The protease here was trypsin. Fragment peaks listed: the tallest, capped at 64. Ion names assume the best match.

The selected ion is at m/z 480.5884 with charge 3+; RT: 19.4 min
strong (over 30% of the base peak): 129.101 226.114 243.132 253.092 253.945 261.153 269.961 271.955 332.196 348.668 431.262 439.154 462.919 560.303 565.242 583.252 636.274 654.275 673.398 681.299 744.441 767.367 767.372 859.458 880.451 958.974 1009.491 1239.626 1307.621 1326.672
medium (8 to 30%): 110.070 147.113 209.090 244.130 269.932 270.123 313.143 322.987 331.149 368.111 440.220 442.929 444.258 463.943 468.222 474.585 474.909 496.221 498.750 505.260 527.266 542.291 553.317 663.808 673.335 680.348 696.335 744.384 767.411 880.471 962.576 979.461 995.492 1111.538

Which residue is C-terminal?
Lysine, K.

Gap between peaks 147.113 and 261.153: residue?
They sit 114.040 apart, and that matches asparagine (N) (residue mass 114.043).

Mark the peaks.
147.11 -> y1, 261.15 -> y2, 332.20 -> y3, 431.26 -> y4, 560.30 -> y5, 673.40 -> y6, 859.46 -> y8, 498.75 -> y9^2, 1111.54 -> y10, 1239.63 -> y11, 1326.67 -> y12, 696.34 -> b6, 348.67 -> b6^2, 767.37 -> b7, 880.45 -> b8, 1009.49 -> b9, 505.26 -> b9^2, 129.10 -> y1-18, 244.13 -> y2-17, 542.29 -> y5-18, 474.59 -> precursor-18^3, 474.91 -> precursor-17^3, 243.13 -> LE internal, 253.09 -> DH internal, 439.15 -> DHDA internal, 468.22 -> SKDH internal, 110.07 -> Imm-H

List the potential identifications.
LSKDHDALEVANK
Confidence: 99%

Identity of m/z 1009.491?
Ion b9 is the peak at m/z 1009.491: the first 9 residues (LSKDHDALE), charge 1+.

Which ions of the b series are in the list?
b6, b7, b8 and b9.

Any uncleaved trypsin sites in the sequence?
Cleavage did not occur after K3; the total is 1.